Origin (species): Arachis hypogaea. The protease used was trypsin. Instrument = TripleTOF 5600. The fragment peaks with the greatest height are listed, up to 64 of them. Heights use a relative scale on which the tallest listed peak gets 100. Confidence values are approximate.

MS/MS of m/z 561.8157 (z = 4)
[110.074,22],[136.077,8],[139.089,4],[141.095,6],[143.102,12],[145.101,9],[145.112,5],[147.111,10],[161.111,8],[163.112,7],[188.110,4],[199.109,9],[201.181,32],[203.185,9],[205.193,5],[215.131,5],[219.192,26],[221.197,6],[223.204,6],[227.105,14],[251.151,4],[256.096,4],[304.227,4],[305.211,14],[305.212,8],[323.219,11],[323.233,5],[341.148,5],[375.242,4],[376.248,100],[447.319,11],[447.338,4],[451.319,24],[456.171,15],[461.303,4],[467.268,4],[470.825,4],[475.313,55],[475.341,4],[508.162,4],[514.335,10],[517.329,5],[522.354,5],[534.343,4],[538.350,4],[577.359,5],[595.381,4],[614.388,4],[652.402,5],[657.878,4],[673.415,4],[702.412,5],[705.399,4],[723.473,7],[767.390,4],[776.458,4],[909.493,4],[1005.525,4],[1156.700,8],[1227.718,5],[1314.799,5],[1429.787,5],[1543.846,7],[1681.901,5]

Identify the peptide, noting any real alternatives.
1) [iTRAQ8plex]-AVPENDSAESGK[iTRAQ8plex]K[iTRAQ8plex]	99%

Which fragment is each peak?
305.211	tag ion
376.248	b1
447.319	a2
451.319	y1
456.171	int(PEND)
470.825	y3++
475.313	b2
514.335	y4++
577.359	int(SGK[iTRAQ8plex])
614.388	y6++
1156.700	y5
1314.799	y7
1429.787	y8
1543.846	y9

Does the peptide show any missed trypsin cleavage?
1, located after K12.

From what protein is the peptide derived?
Aspartyl aminopeptidase (Ahy_A01g002418, A0A445EQP7), residues 199 to 211.

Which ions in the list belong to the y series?
y1, y3, y4, y5, y6, y7, y8 and y9.